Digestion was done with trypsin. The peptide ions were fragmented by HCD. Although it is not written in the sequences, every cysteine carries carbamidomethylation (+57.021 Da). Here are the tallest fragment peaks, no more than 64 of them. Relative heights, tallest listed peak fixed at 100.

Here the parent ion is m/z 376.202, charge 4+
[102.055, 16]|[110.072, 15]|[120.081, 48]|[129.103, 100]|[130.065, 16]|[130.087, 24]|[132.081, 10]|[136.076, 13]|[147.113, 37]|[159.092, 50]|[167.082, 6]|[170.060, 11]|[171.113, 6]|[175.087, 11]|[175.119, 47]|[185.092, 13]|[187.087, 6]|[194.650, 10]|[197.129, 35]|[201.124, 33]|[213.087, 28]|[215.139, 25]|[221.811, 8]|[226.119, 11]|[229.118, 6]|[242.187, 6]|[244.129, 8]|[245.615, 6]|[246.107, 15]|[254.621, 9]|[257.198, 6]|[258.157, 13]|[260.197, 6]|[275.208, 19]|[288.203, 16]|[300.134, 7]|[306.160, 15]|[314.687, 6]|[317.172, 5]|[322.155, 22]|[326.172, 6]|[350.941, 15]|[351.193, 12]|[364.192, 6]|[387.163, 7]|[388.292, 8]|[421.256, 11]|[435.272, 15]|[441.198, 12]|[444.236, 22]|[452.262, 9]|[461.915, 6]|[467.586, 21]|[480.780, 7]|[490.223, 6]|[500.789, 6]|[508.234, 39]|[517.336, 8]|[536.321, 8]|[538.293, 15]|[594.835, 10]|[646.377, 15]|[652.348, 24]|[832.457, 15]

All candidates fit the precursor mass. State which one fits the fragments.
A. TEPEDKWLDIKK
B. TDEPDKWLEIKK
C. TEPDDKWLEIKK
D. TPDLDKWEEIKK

Candidate D. Matched b and y fragment ions: 5 for A, 6 for B, 6 for C and 12 for D.

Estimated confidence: very high, 99%
Peak annotations: {"y1-H2O": 129.103, "imm. W": 159.092, "y1": 147.113, "y1-NH3": 130.087, "y10++": 652.348, "y11+++": 467.586, "y2": 275.208, "imm. E": 102.055, "y8++": 538.293, "y11++++": 350.941, "y5": 646.377, "y6": 832.457, "PDLD internal": 441.198, "y11++++ M+1": 351.193, "y9++": 594.835, "y3++": 194.650, "y3": 388.292, "y4": 517.336, "y7++": 480.780, "a2": 171.113, "y2-H2O": 257.198, "PDL internal": 326.172, "y5-H2O++": 314.687}